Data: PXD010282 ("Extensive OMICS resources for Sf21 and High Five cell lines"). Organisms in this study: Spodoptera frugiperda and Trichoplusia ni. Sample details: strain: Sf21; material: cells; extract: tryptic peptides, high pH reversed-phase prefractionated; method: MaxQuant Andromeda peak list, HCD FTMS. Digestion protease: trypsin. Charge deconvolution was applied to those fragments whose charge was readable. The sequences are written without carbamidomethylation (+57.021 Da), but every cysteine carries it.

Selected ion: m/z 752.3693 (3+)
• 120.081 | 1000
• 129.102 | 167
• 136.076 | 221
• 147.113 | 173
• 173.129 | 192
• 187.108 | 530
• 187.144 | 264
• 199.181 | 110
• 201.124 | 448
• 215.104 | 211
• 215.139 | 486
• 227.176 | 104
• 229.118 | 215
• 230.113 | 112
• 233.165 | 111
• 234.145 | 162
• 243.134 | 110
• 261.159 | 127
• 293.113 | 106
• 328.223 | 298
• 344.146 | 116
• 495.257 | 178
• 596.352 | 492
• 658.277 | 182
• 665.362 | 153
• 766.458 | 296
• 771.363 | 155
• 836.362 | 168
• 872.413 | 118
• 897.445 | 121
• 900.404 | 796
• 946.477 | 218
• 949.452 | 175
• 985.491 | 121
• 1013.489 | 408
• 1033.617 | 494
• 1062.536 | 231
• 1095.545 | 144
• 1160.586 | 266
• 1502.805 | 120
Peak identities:
m/z 147.113: y1 +K
m/z 234.145: y2 +S
m/z 495.257: y4 +NF
m/z 665.362: y6 +GI
m/z 1095.545: y11
m/z 658.277: b5
m/z 771.363: b6 +L
m/z 900.404: b7 +E
m/z 1013.489: b8 +L
m/z 129.102: y1-H2O
m/z 872.413: b16-NH3^2+
m/z 985.491: a8
m/z 120.081: F immonium
Matches: {"DERQELELFGTGNTGINFSK": "90%"}
Modifications: none | Calculated mass: 2254.0866 Da | Explained intensity: 37% | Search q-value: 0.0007 | Observed mass: 2254.086 Da